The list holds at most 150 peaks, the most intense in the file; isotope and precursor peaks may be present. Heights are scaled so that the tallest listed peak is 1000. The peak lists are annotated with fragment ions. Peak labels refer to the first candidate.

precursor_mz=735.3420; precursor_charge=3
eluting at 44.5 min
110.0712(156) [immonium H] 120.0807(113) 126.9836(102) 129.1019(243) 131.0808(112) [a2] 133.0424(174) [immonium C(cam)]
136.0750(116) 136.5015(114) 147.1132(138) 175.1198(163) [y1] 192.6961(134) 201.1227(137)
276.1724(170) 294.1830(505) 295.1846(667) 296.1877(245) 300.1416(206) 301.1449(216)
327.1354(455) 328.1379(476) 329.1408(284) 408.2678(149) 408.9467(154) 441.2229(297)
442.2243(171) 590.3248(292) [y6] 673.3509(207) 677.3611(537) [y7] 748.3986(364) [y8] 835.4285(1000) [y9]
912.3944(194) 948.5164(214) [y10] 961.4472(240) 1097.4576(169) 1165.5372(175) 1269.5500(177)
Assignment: SAC(cam)ALAHSGGPSC(cam)LSASSGLASR (very likely, 90%)
PTMs: carbamidomethylation on C3 and carbamidomethylation on C13
Formula: C87H146N30O33S2
Monoisotopic mass: 2203.0110 Da
Error: -3.1 ppm
Bonds covered: 6 of 22
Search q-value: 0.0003
Measured neutral mass: 2203.004 Da
Order not fixed by the main ion series: S1-C13, S18-S22

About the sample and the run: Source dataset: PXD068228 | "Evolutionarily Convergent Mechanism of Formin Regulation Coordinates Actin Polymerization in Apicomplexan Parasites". The sample was prepared from Toxoplasma gondii ME49. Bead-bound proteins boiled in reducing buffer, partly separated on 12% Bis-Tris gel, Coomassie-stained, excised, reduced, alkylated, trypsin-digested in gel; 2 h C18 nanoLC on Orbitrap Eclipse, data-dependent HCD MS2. Experimental condition: strain: ME49; extract: in-gel tryptic digest. Proteolytic enzyme: trypsin. What were the spectra measured on? Orbitrap Eclipse.